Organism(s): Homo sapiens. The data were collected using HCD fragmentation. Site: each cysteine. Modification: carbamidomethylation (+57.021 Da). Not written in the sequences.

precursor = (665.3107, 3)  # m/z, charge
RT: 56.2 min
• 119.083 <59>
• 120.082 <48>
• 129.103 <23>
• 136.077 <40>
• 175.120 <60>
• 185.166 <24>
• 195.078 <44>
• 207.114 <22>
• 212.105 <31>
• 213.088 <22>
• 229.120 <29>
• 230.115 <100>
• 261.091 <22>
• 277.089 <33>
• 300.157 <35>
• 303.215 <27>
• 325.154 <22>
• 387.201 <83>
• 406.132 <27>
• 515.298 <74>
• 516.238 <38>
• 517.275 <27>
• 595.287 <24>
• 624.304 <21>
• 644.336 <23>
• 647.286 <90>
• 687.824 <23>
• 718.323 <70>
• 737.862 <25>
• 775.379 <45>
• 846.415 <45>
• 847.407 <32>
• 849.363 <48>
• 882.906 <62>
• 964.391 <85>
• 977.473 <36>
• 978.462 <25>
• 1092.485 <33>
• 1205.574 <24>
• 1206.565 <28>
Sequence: TQADLMELDMAMEPDRK
Probability: 0.99
Modified residues: none
Elemental formula: C81H136N22O30S3
Error: +7.4 ppm
Protein: Catenin beta-1 (CTNNB1, P35222)
Precursor neutral mass: 1992.910 Da
Stretches of unproven order: T1-Q2, A3-E7, P14-D15, R16-K17
Identified fragments: 129.103 = y1-H2O | 212.105 = b2-H2O | 213.088 = b2-NH3 | 230.115 = b2 | 300.157 = ADL internal | 303.215 = y2 | 515.298 = y4 | 644.336 = y5 | 775.379 = y6 | 846.415 = y7 | 882.906 = y15++ | 977.473 = y8 | 1092.485 = y9 | 1205.574 = y10